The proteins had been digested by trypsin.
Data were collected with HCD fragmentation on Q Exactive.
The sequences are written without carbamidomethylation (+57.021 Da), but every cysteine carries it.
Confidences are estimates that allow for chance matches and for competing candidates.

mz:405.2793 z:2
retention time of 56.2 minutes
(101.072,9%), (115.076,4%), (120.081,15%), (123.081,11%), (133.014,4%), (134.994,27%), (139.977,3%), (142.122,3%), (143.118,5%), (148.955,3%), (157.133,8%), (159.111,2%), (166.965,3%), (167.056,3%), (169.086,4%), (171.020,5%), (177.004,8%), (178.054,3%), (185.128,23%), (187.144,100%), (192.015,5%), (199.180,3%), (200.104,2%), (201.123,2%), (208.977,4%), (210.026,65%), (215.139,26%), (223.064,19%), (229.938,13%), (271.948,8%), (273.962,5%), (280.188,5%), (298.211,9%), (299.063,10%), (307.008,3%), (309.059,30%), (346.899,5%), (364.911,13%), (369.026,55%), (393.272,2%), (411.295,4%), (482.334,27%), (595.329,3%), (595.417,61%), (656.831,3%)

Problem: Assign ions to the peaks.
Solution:
y1+ +R[+10.0083]	185.128
y2+ +L	298.211
y3+ +I	411.295
y4+ +A	482.334
y5+ +L	595.417
b2+ +TL	215.139
a2+	187.144

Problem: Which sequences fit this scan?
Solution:
* TLLAILR[+10.0083] [0.99]

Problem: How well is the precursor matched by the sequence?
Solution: m/z (calc) = 405.2778; error = +3.8 ppm.

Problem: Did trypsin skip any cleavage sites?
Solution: No, none.

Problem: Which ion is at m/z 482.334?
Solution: m/z 482.334 is y4+: the last 4 residues (AILR), charge 1+.